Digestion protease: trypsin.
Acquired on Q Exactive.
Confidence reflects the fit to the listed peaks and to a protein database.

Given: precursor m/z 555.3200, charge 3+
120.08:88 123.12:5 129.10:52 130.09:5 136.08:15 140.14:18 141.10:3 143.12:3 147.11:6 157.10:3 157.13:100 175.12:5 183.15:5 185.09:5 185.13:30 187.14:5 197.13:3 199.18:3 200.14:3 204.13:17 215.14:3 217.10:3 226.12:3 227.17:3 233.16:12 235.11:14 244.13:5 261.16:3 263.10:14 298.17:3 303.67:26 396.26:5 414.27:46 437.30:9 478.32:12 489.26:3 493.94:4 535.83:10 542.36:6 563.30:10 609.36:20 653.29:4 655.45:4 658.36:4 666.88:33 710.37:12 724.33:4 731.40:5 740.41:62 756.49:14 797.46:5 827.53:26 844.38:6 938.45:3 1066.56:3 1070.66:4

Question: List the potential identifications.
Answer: ALFDFDKATLKPLGK
Chance of being right: 0.99

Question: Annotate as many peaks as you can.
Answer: 147.11 (y1 +K); 204.13 (y2 +G); 414.27 (y4 +PL); 542.36 (y5 +K); 655.45 (y6 +L); 756.49 (y7 +T); 827.53 (y8 +A); 478.32 (y9(2+) +K); 1070.66 (y10 +D); 535.83 (y10(2+)); 609.36 (y11(2+) +F); 666.88 (y12(2+) +D); 740.41 (y13(2+) +F); 493.94 (y13(3+)); 185.13 (b2 +AL); 129.10 (y1-H2O); 130.09 (y1-NH3); 396.26 (y4-H2O); 658.36 (y12-NH3(2+)); 731.40 (y13-H2O(2+)); 157.13 (a2); 187.14 (internal TL-CO); 197.13 (internal TL-H2O); 200.14 (internal KA); 215.14 (internal TL); 233.16 (internal LF-CO); 235.11 (internal FD-CO); 244.13 (internal DK); 261.16 (internal LF); 263.10 (internal FD); 120.08 (imm(F))